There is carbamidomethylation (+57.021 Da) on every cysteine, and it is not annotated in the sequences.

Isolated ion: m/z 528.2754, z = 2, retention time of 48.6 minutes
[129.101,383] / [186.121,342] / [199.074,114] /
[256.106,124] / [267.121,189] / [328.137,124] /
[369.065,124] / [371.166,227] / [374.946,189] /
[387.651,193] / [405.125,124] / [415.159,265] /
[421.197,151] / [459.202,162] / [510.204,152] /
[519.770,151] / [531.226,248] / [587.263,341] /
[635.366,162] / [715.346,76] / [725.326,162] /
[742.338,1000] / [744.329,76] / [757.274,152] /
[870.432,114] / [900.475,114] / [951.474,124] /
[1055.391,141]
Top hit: GKKPSHHQH
Probability correct: 0.98
Modified residues: none
Elemental formula: C45H70N18O12
Theoretical neutral mass: 1054.5421 Da
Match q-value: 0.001
Protein match: DUF1104 domain-containing protein (F7218_07565, A0A7K1P2U7)
Protein positions: 135-143
Measured neutral mass: 1054.536 Da
Stretches of unproven order: G1-K2, P4-H6, H7-Q8
Marked peaks: 186.121 = b2 | 421.197 = y3 | 519.770 = prec-17^2 | 635.366 = b6 | 742.338 = y6 | 870.432 = y7 | 900.475 = b8

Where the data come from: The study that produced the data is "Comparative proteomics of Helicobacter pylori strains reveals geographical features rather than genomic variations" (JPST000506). Conditions of this sample: organism: Helicobacter pylori. Proteins were subjected to digestion with trypsin.